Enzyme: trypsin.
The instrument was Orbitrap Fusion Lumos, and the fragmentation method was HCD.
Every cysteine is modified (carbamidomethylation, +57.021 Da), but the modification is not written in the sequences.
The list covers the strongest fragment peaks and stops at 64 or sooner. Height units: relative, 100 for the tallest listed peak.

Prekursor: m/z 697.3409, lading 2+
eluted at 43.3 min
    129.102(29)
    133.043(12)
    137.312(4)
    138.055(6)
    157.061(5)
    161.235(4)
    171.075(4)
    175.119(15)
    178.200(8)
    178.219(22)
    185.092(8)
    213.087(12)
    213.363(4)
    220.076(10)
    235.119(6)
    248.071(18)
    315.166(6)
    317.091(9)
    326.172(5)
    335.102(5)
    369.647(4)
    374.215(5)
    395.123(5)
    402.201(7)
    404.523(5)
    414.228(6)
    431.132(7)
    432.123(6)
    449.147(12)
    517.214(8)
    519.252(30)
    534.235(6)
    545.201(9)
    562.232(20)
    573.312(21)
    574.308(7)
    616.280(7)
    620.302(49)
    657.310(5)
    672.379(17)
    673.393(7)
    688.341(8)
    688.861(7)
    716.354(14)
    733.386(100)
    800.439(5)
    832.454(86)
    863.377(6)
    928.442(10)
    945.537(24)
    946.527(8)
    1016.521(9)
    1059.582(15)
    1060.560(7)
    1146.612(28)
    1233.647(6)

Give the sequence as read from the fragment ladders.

The precursor, m/z 697.3409 with charge state 2+, has neutral mass 1392.667 Da.

The y series is read from the C-terminus and starts from water plus a proton (19.018):
y1 175.119: +156.101 = R
y ion 519.252: +344.133 = unidentified residues
y ion 620.302: +101.050 = T
y ion 733.386: +113.084 = L/I
y ion 832.454: +99.068 = V
y ion 945.537: +113.083 = L/I
y ion 1059.582: +114.045 = N
y ion 1146.612: +87.030 = S
y ion 1233.647: +87.035 = S
From the final y ion to the full peptide (MH+): 160.03 = C(+57.02)

Reading the b ions from the N-terminus, with a proton (1.007) as the start:
b2 248.071: +247.064 = a gap that could be C(+57.02) + S
b3 335.102: +87.031 = S
b4 449.147: +114.045 = N
b5 562.232: +113.085 = L/I

So far the sequence reads CSSNLVLT[344.133]R, with masses in place of the unread parts. Mass does not tell L from I, so L stands for either.

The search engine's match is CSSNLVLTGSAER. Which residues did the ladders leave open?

344.133: GSAE, 344.133 by calculation
The peptide's calculated mass is 1392.667 Da.

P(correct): 99%
Annotation: 133.043: a1; 175.119: y1; 220.076: a2; 248.071: b2; 315.166: internal SNL; 317.091: b3-H2O; 335.102: b3; 402.201: internal SSNL; 431.132: b4-H2O; 432.123: b4-NH3; 449.147: b4; 519.252: y5; 534.235: a5; 545.201: b5-NH3; 562.232: b5; 620.302: y6; 688.341: precursor-H2O++; 716.354: y7-NH3; 733.386: y7; 832.454: y8; 945.537: y9; 1059.582: y10; 1146.612: y11; 1233.647: y12